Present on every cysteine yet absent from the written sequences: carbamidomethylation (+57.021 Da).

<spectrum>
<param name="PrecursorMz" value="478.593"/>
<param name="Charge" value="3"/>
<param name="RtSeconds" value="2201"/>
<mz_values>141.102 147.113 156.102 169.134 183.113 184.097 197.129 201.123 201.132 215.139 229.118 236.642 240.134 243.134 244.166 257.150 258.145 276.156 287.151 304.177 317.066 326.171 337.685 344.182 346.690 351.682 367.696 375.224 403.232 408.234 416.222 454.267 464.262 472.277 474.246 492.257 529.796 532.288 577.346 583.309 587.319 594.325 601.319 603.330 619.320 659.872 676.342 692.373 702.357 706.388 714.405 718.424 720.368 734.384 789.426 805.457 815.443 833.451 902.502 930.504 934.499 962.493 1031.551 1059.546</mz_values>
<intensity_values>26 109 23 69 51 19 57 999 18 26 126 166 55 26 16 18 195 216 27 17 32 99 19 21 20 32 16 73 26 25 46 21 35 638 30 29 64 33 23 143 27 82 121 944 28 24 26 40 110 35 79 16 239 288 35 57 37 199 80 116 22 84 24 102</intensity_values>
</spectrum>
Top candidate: DLFRSTLEPVEK
How sure: 0.99
Mods: none; Formula: C64H104N16O21; Calculated monoisotopic mass: 1432.7562 Da; Backbone bonds with an ion: 11 of 11; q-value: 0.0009; Observed mass: 1432.757 Da; Order taken from the database: none
Labelled peaks: 147.113 y1, 276.156 y2, 375.224 y3, 472.277 y4, 236.642 y4++, 601.319 y5, 714.405 y6, 529.796 y9++, 603.330 y10++, 659.872 y11++, 229.118 b2, 532.288 b4, 619.320 b5, 720.368 b6, 833.451 b7, 962.493 b8, 1059.546 b9, 258.145 y2-H2O, 454.267 y4-H2O, 583.309 y5-H2O, 594.325 y10-H2O++, 702.357 b6-H2O, 351.682 b6-H2O++, 201.123 a2, 692.373 a6, 805.457 a7, 934.499 a8, 1031.551 a9, 169.134 int. PV-CO, 197.129 int. PV, 215.139 int. TL, 243.134 int. LE, 304.177 int. FR, 326.171 int. EPV, 344.182 int. TLE, 492.257 int. FRST

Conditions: The study covers Homo sapiens and Mus musculus. Conditions of this sample: genotype: JMJD5 catalytically dead mutant. Digestion: trypsin. Data were collected with HCD fragmentation on Orbitrap Fusion Lumos.